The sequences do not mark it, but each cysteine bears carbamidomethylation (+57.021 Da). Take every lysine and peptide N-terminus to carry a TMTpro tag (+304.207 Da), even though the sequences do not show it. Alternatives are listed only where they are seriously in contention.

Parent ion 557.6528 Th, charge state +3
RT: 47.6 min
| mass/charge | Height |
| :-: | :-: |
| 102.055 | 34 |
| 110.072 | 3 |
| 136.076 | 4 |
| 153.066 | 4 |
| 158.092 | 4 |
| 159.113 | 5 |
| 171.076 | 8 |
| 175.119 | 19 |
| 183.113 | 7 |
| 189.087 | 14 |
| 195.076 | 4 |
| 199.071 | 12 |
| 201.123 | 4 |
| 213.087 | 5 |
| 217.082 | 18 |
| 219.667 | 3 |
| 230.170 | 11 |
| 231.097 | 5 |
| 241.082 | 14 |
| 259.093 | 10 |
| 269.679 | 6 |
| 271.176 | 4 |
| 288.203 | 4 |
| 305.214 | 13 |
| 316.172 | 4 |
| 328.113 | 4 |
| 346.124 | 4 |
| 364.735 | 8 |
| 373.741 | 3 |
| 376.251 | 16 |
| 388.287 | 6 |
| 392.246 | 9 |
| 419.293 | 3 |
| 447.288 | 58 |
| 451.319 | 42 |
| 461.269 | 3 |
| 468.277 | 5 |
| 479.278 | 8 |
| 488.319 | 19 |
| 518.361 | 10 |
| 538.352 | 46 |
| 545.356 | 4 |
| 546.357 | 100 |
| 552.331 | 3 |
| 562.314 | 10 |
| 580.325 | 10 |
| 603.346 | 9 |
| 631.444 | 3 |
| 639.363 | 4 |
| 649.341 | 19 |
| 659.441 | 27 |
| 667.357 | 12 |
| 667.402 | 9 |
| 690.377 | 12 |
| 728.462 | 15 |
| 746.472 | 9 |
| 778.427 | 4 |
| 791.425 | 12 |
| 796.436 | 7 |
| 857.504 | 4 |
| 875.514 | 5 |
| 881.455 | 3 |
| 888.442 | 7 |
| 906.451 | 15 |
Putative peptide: AAVISEEESK, almost certain
Molecular formula: C60[13C]14H125N13[15N]4O25
Calculated mass: 1669.9384 Da
Error: -1.1 ppm
Share of listed intensity explained: 64%
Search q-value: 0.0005
Source protein: Protein NRT1/ PTR FAMILY 8.3 (NPF8.3, P46032)
Position in protein: 316-325
Neutral mass: 1669.937 Da
Annotation:
m/z 102.055: immonium E
m/z 183.113: internal IS-H2O
m/z 189.087: internal SE-CO
m/z 199.071: internal SE-H2O
m/z 201.123: internal IS
m/z 217.082: internal SE
m/z 231.097: internal EE-CO
m/z 241.082: internal EE-H2O
m/z 259.093: internal EE
m/z 269.679: y2(2+)
m/z 305.214: intact tag
m/z 328.113: internal SEE-H2O
m/z 346.124: internal SEE
m/z 376.251: b1
m/z 419.293: a2
m/z 447.288: b2
m/z 451.319: y1
m/z 518.361: a3
m/z 538.352: y2
m/z 546.357: b3
m/z 631.444: a4
m/z 659.441: b4
m/z 728.462: b5-H2O
m/z 746.472: b5
m/z 778.427: y4-H2O
m/z 796.436: y4
m/z 857.504: b6-H2O
m/z 875.514: b6
Probable co-eluting peptide: SSTSVDTSDSLLR [z=3] - y1 175.119, y2 288.203, b2 479.278, y4 488.319, b3 580.325, y5 603.346, b4 667.357, y6 690.377, y7 791.425, b6 881.455, y8 906.451

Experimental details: Sample from Arabidopsis thaliana. Nine-day-old seedlings were lysed in SDT buffer, digested with trypsin by FASP, and 100 µg peptides per sample were TMT-labelled. The pooled peptides were fractionated and analysed by LC-MS/MS on a Q Exactive HF. Experimental condition: material: seedlings; medium: MS solid medium. Proteolysis: trypsin. Fragmentation by HCD; spectra measured on Q Exactive HF.